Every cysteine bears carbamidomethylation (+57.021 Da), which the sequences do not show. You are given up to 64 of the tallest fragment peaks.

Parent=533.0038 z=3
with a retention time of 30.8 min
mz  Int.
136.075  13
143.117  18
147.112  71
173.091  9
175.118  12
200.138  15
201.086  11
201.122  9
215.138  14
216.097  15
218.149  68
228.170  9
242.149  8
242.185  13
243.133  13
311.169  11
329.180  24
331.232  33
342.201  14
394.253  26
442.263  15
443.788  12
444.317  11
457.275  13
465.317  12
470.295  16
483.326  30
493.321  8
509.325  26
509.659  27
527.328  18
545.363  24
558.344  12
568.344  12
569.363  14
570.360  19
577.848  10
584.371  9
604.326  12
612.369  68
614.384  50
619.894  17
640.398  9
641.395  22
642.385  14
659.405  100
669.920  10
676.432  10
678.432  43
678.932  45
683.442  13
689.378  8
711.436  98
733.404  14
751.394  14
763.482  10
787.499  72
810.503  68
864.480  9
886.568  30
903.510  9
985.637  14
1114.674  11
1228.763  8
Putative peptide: AGIKLEVVKNTLLAK
ID confidence: very strong
Alternative assignments: none in contention
Modifications: none | Chemical formula: C73H133N19O20 | Calculated monoisotopic mass: 1595.9974 Da | Intensity explained: 84% | Protein: Large ribosomal subunit protein uL10 (rplJ, A5FIJ1) | Protein positions: 46-60 | Organism: Flavobacterium johnsoniae | Observed mass: 1595.990 Da | Stretches of unproven order: G2-I3
Interpreted peaks:
| m/z | ion |
|---|---|
| 147.112 | y1 |
| 200.138 | y2-H2O |
| 201.122 | y2-NH3 |
| 215.138 | TL internal |
| 216.097 | NT internal |
| 218.149 | y2 |
| 228.170 | VK internal |
| 242.149 | b3 |
| 242.185 | IK internal |
| 243.133 | LE internal |
| 311.169 | NTL-H2O internal |
| 329.180 | NTL internal |
| 331.232 | y3 |
| 342.201 | LEV internal |
| 394.253 | y7++ |
| 442.263 | NTLL internal |
| 443.788 | y8++ |
| 444.317 | y4 |
| 457.275 | KNTL internal |
| 465.317 | b5-H2O |
| 470.295 | KLEV internal |
| 483.326 | b5 |
| 493.321 | y9++ |
| 509.325 | y14+++ |
| 509.659 | y14+++ 13C |
| 527.328 | parent-NH3+++ |
| 545.363 | y5 |
| 568.344 | b11-H2O++ |
| 584.371 | a6 |
| 612.369 | b6 |
| 614.384 | y11++ |
| 641.395 | y6-H2O |
| 642.385 | y6-NH3 |
| 659.405 | y6 |
| 669.920 | y12-NH3++ |
| 678.432 | y12++ |
| 678.932 | y12++ 13C |
| 683.442 | a7 |
| 711.436 | b7 |
| 763.482 | y14++ |
| 787.499 | y7 |
| 810.503 | b8 |
| 886.568 | y8 |
| 985.637 | y9 |
| 1114.674 | y10 |

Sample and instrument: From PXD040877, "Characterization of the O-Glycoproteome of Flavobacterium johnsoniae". The sample originates from Flavobacterium johnsoniae UW101. Sample conditions: strain: UW101; material: soluble fraction; extract: SDS-PAGE gel bands, trypsin digest. Proteins were proteolysed with trypsin. Note that the instrument was Orbitrap Fusion Lumos.